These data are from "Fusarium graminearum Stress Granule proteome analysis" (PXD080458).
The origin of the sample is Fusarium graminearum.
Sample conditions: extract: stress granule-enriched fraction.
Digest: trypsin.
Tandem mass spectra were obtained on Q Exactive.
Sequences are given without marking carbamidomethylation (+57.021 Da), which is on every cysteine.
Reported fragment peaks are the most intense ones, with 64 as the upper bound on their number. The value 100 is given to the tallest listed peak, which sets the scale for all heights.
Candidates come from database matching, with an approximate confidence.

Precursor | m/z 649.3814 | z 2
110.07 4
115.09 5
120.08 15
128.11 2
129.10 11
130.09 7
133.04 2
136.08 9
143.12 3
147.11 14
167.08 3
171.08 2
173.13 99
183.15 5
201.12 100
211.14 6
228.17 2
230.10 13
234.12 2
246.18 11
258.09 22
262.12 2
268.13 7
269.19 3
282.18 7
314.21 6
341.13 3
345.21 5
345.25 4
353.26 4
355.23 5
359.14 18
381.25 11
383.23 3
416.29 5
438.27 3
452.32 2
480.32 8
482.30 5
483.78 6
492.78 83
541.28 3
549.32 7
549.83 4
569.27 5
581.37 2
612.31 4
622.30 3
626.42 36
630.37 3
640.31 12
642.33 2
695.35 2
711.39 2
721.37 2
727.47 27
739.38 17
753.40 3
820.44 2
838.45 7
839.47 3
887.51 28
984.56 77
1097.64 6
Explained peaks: 147.11: y1+ +K; 246.18: y2+ +V; 345.25: y3+ +V; 416.29: y4+ +A; 626.42: y6+ +PL; 727.47: y7+ +T; 887.51: y8+ +C; 984.56: y9+ +P; 492.78: y9++; 1097.64: y10+ +L; 201.12: b2+ +SI; 314.21: b3+ +L; 129.10: y1-H2O+; 130.09: y1-NH3+; 228.17: y2-H2O+; 355.23: y7-H2O++; 483.78: y9-H2O++; 173.13: a2+; 183.15: int. LP-CO; 211.14: int. LP; 230.10: int. PC-CO; 258.09: int. PC; 282.18: int. PLA; 341.13: int. PCT-H2O; 359.14: int. PCT; 381.25: int. PLAV; 383.23: int. TPLA; 480.32: int. PLAVV; 569.27: int. PCTPL; 640.31: int. PCTPLA; 133.04: Imm-C(cam)
Possible sequences:
  SILPCTPLAVVK 0.99
Precursor error: +0.5 ppm; Explained intensity: 82%; Observed mass: 1296.748 Da; Order taken from the database: S1-I2, P7-L8